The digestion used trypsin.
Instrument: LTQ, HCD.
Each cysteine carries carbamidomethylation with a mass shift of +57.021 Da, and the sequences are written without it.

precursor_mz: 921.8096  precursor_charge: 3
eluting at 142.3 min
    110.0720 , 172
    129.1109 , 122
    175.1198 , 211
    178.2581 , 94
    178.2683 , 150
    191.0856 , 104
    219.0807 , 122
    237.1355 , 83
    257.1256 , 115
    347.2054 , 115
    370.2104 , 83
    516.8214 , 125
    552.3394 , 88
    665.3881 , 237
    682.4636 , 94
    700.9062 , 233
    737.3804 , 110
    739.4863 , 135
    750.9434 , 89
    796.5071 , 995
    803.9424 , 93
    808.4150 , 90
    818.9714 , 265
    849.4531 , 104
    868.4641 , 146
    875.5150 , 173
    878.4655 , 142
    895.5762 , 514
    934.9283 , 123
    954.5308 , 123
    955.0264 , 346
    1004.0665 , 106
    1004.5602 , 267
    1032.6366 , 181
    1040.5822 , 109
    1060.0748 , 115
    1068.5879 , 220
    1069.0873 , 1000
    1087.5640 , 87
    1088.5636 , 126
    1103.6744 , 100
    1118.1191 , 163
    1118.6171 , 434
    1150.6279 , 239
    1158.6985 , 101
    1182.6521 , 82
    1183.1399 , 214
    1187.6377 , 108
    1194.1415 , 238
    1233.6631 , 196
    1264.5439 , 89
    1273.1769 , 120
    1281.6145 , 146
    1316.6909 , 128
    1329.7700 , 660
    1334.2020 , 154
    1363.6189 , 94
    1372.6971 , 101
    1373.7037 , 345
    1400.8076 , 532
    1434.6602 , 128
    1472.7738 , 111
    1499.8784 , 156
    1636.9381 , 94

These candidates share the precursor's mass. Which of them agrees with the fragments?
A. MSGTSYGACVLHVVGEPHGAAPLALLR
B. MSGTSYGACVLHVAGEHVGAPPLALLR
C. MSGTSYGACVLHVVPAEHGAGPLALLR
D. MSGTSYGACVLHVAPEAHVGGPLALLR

(D)
In terms of matched b and y ions, the counts are 17 for A, 20 for B, 18 for C and 28 for D.

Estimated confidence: 0.99
Ion assignments:
110.0720: Imm-H
175.1198: y1
191.0856: a2
219.0807: b2
237.1355: int HV
516.8214: y10++
552.3394: y11++
665.3881: y13++
682.4636: y6
700.9062: y14++
739.4863: y7
796.5071: y8
818.9714: y16++
875.5150: y17++
895.5762: y9
934.9283: b18++
1032.6366: y10
1040.5822: y20++
1069.0873: y21++
1103.6744: y11
1150.6279: y22++
1194.1415: y23++
1264.5439: b12
1273.1769: y25++
1316.6909: y26++
1329.7700: y13
1363.6189: b13
1400.8076: y14
1434.6602: b14
1499.8784: y15
1636.9381: y16